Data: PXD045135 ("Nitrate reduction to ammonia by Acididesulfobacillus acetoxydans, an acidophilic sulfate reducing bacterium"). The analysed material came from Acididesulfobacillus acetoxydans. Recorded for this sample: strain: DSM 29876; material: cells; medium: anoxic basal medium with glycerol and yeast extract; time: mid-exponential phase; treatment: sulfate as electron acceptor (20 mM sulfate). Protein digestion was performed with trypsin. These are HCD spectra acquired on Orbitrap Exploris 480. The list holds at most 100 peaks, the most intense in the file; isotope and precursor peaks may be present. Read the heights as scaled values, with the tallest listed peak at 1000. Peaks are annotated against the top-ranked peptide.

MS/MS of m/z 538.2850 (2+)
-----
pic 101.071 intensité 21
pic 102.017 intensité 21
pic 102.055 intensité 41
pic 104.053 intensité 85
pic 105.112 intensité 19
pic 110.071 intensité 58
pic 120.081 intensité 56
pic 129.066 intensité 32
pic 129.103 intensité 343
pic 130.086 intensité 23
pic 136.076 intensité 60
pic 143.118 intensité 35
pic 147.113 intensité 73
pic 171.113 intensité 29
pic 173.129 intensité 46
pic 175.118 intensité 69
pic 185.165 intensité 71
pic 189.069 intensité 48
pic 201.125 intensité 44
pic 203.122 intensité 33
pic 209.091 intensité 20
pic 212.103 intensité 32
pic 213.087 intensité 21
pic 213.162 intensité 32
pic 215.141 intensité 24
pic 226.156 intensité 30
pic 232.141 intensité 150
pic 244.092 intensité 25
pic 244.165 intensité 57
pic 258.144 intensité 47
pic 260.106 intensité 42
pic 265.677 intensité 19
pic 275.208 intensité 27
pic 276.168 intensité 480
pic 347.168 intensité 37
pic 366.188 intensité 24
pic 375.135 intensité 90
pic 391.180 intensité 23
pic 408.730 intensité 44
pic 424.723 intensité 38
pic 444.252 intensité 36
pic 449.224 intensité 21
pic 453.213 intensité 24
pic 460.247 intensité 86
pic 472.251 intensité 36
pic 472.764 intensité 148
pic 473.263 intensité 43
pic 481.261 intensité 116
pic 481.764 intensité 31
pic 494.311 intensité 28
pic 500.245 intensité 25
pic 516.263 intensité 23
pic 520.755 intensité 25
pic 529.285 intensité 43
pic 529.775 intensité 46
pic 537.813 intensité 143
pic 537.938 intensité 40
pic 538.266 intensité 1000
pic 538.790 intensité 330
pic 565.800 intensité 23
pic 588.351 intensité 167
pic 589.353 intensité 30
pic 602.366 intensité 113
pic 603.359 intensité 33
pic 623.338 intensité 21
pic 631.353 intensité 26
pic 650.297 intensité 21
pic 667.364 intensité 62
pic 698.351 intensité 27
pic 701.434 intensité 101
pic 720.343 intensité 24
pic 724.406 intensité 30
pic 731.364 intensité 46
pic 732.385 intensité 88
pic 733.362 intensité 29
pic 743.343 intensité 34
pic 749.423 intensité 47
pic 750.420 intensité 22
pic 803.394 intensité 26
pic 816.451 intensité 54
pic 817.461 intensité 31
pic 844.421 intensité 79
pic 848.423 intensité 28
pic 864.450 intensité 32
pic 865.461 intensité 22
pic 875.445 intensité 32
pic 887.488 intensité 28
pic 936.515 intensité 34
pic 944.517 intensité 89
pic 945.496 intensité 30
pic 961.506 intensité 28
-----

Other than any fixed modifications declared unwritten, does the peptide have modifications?
No, none to report.

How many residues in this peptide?
Its length is 10 residues.

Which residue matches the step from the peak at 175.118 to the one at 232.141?
The gap amounts to 57.023; the matching residue is glycine (G) at residue mass 57.021.

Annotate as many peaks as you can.
175.118 is y1 +R | 232.141 is y2 +G | 347.168 is y3 +D | 460.247 is y4 +I | 588.351 is y5 +K | 701.434 is y6 +I | 816.451 is y7 +D | 408.730 is y7^2+ | 887.488 is y8 +A | 444.252 is y8^2+ | 944.517 is y9 +G | 472.764 is y9^2+ | 189.069 is b2 +MG | 260.106 is b3 +A | 375.135 is b4 +D | 844.421 is b8 | 529.285 is parent-H2O^2+ | 529.775 is parent-NH3^2+ | 244.092 is internal-GAD | 104.053 is M immonium | 473.263 is y9^2+ M+1 | 589.353 is y5 M+1 | 817.461 is y7 M+1

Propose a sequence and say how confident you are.
MGADIKIDGR, probability 99%

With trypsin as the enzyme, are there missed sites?
missed=1; after K6.

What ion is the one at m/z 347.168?
Peak at m/z 347.168, assigned y3: the last 3 residues (DGR), charge 1+.

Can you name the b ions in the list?
b2, b3, b4 and b8.